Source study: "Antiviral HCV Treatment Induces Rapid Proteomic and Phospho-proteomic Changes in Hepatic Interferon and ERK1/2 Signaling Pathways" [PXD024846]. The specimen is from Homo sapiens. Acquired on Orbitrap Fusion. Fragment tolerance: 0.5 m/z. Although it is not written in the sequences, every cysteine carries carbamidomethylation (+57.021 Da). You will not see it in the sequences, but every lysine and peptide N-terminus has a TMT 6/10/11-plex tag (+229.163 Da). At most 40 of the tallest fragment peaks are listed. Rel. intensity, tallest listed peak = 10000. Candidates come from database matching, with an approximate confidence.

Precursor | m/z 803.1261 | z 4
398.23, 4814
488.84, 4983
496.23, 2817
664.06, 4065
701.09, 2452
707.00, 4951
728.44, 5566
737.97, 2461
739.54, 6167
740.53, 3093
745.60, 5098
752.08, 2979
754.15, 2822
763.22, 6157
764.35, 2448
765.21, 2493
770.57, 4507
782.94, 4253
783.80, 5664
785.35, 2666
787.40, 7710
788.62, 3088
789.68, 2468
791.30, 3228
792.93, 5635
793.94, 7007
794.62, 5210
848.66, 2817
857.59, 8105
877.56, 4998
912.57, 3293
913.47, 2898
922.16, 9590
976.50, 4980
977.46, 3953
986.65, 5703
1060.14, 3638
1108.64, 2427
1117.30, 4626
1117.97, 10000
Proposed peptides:
1) S[Phospho]VPGLNVDM[Oxidation]EEEEEEEDIDHLVK | 0.99
Formula: C127[13C]8H216N29[15N]2O54PS
Error: -0.7 ppm
Intensity explained: 46%
Bond coverage: 10 of 22
Source protein: Synaptotagmin-like protein 4 (SYTL4, Q96C24)
Protein's organism: Homo sapiens
Order not shown by the fragments: S1-V2, P3-L5, E15-K23
Fragment assignments:
ion	m/z
y(9)^2	664.06
y(11)^2	792.93
y(12)^2	857.59
y(13)^2	922.16
y(14)^2	986.65
y(15)^2	1060.14
y(16)^2	1117.97
y(16)^3	745.60
b(2)	496.23
b(5)	763.22
b(6)	877.56
b(7)	976.50
y(15)-H2O^3	701.09
y(16)-H2O^2	1108.64
b(2)-H3PO4	398.23
b(7) M+1	977.46